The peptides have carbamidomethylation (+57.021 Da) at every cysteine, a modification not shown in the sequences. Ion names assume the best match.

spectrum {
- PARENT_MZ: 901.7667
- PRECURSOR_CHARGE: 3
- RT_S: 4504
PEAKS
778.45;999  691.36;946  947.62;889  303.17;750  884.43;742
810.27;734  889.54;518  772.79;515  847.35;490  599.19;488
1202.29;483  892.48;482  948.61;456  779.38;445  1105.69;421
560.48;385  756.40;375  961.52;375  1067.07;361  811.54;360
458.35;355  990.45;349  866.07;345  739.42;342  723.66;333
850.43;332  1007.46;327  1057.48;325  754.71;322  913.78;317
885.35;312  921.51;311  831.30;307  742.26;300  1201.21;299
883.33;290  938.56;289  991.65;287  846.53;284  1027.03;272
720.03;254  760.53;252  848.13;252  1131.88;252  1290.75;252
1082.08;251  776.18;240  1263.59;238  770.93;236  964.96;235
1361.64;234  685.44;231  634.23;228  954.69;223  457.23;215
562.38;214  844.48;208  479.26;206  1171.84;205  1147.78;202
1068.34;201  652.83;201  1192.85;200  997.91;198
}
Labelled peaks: 560.48 = y5 | 778.45 = y7 +SM | 884.43 = y16^2+ | 1171.84 = y22^2+ | 562.38 = b5 | 742.26 = b14^2+ | 1263.59 = b12-H2O | 954.69 = b18-H2O^2+ | 691.36 = y6 or b6 | 997.91 = b19-H2O^2+ or y19-H2O^2+ | 779.38 = y7 isotope
Best hit: VYVSLETGSMTIDSAEEISMDAINK 90%; or VLNDEFGIEHGIMTTVHAYTGDQR 5%
Mods: none; Formula: C114H187N27O44S2; Theoretical neutral mass: 2702.2667 Da; Mass error: +4.3 ppm; Explained intensity: 21%; Cleavages seen: 6 of 24; Neutral mass: 2702.278 Da; Stretches of unproven order: V1-V3, S4-L5, E6-S9, M10-S14, A15-I18, S19-M20, D21-K25

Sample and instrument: Sample source (organism): Cutibacterium granulosum DSM 20700. Proteins were proteolysed with trypsin. Fragmentation: CID; instrument: Orbitrap Fusion Lumos. Fragment tolerance: 0.5 m/z.